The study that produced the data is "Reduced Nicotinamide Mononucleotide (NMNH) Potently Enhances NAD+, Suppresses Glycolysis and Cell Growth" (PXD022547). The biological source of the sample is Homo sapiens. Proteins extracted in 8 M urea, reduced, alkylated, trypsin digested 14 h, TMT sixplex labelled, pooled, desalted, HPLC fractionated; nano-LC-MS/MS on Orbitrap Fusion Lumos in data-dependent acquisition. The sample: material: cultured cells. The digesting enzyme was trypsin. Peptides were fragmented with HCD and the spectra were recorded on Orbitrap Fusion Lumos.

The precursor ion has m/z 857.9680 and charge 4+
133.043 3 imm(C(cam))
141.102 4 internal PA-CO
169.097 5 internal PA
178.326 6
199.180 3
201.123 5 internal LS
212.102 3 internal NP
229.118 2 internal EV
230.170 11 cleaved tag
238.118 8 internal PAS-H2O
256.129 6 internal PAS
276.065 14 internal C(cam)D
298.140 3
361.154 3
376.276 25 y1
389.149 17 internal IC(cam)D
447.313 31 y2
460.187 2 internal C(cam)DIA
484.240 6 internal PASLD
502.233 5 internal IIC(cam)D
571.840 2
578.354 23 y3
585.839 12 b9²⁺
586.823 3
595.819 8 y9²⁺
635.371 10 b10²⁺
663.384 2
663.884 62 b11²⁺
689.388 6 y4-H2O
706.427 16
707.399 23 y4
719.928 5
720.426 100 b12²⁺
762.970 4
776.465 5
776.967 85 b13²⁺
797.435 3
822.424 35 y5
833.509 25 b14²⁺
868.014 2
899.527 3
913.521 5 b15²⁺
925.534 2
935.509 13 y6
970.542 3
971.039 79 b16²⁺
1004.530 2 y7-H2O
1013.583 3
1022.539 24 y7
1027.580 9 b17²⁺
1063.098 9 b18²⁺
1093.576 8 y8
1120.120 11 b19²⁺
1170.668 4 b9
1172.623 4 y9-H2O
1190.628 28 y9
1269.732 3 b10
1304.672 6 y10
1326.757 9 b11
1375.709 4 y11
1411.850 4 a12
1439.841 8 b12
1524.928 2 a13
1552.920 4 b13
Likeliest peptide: (tmt)-LGRPTLSSEVGIIIC(cam)DIANPASLDEMAK(tmt) (high)
Matched intensity: 92%
Cleavages seen: 19 of 27
Source protein: Saccharopine dehydrogenase-like oxidoreductase (SCCPDH, Q8NBX0)
Species: Homo sapiens